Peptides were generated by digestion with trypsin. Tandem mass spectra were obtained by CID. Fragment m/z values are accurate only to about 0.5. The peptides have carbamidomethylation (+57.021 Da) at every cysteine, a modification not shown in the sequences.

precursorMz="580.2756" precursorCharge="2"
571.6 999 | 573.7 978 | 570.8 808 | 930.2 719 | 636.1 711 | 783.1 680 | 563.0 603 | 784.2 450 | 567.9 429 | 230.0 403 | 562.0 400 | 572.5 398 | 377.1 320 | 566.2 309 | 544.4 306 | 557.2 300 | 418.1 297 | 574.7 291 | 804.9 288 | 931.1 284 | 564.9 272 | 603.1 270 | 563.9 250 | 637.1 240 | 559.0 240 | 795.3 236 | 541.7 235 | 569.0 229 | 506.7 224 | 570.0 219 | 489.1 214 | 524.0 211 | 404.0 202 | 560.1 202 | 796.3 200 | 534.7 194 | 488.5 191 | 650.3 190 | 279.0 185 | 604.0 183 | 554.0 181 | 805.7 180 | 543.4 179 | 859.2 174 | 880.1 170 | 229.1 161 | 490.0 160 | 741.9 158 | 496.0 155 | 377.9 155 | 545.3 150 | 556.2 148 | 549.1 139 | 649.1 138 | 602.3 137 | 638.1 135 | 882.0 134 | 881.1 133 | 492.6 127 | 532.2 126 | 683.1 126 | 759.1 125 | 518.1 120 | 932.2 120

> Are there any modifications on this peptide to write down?
No, none to report.

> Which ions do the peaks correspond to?
p-H2O^2 = 570.8, y8 = 930.2, y6 = 636.1, y7 = 783.1, b2 = 230.0, b3 = 377.1, y4 = 418.1, y8 isotope = 931.1, y6 isotope = 637.1, y5 = 489.1, b4 = 524.0

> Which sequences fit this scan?
DNFFFAGVDK
Est. probability: 0.98

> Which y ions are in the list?
y4, y5, y6, y7 and y8.

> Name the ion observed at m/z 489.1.
The peak at m/z 489.1 comes from y5, that is, the last 5 residues (AGVDK), charge 1+.

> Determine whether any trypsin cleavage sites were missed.
None.

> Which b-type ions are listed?
b2, b3 and b4.